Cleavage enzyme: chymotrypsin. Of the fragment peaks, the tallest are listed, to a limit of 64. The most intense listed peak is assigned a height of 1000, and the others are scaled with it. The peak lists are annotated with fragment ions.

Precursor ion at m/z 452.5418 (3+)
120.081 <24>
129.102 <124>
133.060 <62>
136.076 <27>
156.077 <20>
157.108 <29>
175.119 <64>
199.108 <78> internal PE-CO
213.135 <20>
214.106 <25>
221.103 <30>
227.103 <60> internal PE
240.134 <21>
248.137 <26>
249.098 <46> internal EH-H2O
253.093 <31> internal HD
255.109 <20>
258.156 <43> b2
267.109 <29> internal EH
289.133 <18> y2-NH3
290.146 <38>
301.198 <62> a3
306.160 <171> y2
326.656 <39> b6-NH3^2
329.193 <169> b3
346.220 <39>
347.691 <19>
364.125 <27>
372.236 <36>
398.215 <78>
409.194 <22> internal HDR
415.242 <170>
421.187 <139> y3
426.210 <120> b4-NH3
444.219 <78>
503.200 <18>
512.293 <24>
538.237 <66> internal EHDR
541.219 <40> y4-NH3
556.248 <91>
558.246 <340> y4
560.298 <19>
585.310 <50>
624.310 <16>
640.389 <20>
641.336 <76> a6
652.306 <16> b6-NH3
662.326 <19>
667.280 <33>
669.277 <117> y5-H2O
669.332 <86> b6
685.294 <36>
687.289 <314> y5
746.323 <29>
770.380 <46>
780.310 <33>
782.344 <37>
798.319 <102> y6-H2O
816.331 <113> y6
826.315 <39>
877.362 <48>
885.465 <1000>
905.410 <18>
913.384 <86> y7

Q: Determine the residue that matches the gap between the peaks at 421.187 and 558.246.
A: The observed gap, 137.059, agrees with the residue mass of histidine (H), 137.059.

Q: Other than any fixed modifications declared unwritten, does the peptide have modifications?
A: No modifications to list.

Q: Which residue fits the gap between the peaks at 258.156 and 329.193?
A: The spacing of 71.037 matches alanine (A), whose residue mass is 71.037.

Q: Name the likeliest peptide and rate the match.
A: RTANPEEHDRM (confidence 99%)

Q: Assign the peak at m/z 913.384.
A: Peak m/z 913.384 -> y7: the last 7 residues (PEEHDRM), charge 1+.

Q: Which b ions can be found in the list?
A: b2, b3 and b6.